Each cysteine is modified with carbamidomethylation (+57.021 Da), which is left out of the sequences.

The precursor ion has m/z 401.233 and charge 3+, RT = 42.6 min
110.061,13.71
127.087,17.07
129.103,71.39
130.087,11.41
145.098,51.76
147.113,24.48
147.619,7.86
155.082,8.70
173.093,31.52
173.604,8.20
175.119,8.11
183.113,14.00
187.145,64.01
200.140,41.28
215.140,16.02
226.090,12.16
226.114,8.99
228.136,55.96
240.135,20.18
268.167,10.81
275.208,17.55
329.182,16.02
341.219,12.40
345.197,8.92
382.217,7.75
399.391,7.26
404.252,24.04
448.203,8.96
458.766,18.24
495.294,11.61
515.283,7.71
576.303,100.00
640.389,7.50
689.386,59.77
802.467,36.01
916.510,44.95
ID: ATINLLGDEKK (prob. 0.99)
Calculated monoisotopic mass: 1200.6714 Da; Bonds covered: 8 of 10; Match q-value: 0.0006; Protein: Receptor expression-enhancing protein (REEP5, A0A6J0SH55); Residues: 177-187; Measured neutral mass: 1200.677 Da; Residues the ladder does not order: A1-T2, G7-D8
What each peak is: 147.113 = y1, 275.208 = y2, 404.252 = y3, 576.303 = y5, 689.386 = y6, 345.197 = y6++, 802.467 = y7, 916.510 = y8, 458.766 = y8++, 173.093 = b2, 129.103 = y1-H2O, 130.087 = y1-NH3, 155.082 = b2-H2O, 268.167 = b3-H2O, 495.294 = b5-H2O, 145.098 = a2, 187.145 = internal TI-CO, 200.140 = internal IN-CO, 215.140 = internal TI, 228.136 = internal IN, 329.182 = internal TIN, 341.219 = internal INL

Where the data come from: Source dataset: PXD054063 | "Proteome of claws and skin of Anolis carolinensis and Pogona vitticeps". Species listed for the study: Anolis carolinensis and Pogona vitticeps. Experimental condition: material: back skin. Enzyme used for proteolysis: trypsin. Instrument = Orbitrap Exploris 480; fragmentation = HCD.